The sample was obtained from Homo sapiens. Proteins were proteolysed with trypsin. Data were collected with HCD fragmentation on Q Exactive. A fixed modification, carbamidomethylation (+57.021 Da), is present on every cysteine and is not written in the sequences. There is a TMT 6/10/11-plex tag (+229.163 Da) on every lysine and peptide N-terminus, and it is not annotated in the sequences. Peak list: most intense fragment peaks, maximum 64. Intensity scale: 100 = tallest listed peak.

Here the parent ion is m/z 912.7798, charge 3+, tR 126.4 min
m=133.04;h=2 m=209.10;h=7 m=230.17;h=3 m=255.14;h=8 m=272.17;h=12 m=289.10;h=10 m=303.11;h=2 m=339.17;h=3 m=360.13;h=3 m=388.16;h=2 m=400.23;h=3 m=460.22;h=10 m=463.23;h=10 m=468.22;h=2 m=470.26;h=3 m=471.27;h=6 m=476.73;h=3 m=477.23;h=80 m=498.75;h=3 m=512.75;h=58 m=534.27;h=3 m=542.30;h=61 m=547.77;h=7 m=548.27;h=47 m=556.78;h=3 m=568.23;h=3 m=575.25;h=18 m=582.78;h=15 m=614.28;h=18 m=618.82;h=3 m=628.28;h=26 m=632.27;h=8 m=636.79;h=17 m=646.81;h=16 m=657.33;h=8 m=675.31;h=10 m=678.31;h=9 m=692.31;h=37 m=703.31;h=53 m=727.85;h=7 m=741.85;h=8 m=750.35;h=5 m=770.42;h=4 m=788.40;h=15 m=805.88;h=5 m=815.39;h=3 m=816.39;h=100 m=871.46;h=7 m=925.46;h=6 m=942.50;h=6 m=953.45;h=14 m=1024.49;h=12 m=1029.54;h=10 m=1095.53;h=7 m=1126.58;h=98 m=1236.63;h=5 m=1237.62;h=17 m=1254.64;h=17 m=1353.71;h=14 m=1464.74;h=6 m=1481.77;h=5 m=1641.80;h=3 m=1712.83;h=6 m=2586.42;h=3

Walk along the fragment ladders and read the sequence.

Precursor record: m/z 912.7798 | charge 3+ | neutral mass 2735.318 Da.

y ions, from the C-terminus, starting at water plus a proton (19.018):
y2 272.17: +253.15 = tentatively P + R, order unknown
y3 400.23: +128.06 = Q
y4 471.27: +71.04 = A
y5 542.30: +71.03 = A
y6 657.33: +115.03 = D
y7 770.42: +113.09 = L/I
y8 871.46: +101.04 = T
y9 942.50: +71.04 = A
y10 1029.54: +87.04 = S
y11 1126.58: +97.04 = P
y12 1254.64: +128.06 = Q
y13 1353.71: +99.07 = V
y14 1481.77: +128.06 = Q
y15 1641.80: +160.03 = C(+57.02)
y16 1712.83: +71.03 = A
Remaining mass between the last y ion and MH+: 1023.49 = a gap that this step does not resolve

Stepping through the b ions from the N-terminus, beginning from a proton (1.007):
b2 460.22: +459.21 = possibly D + D, after taking off the terminal +229.16
b3 575.25: +115.03 = D
b4 632.27: +57.02 = G
b5 703.31: +71.04 = A
b6 816.39: +113.08 = L/I
b7 953.45: +137.06 = H
b8 1024.49: +71.04 = A
b9 1095.53: +71.04 = A

These singly charged ions give only part of the sequence: (459.21 Da)DGALHAACQVQPSATLDAAQ(253.15 Da). L is written for L/I.

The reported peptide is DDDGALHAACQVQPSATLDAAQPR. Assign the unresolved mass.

Gap 459.21 -> (tmt)-DD (459.217)
Gap 253.15 -> PR (253.154)
Peptide mass: 2735.314 Da (calculated).

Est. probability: 0.99
Peak annotations: imm(C(cam)) 133.04, int HA 209.10, cleaved tag 230.17, y2-NH3 255.14, y2 272.17, int CQ 289.10, int AAC 303.11, int ACQ 360.13, int CQV 388.16, y3 400.23, b2 460.22, b7-H2O²⁺ 468.22, int PSATL 470.26, y4 471.27, b7²⁺ 477.23, b8²⁺ 512.75, y5 542.30, b9²⁺ 548.27, b3 575.25, y12-H2O²⁺ 618.82, b10²⁺ 628.28, b4 632.27, y6 657.33, a5 675.31, b11²⁺ 692.31, b5 703.31, b12²⁺ 741.85, y7 770.42, a6 788.40, b13²⁺ 805.88, b6 816.39, y8 871.46, a7 925.46, y9 942.50, b7 953.45, b8 1024.49, y10 1029.54, b9 1095.53, y11 1126.58, y12-H2O 1236.63, y12-NH3 1237.62, y12 1254.64, y13 1353.71, y14-NH3 1464.74, y14 1481.77, y15 1641.80, y16 1712.83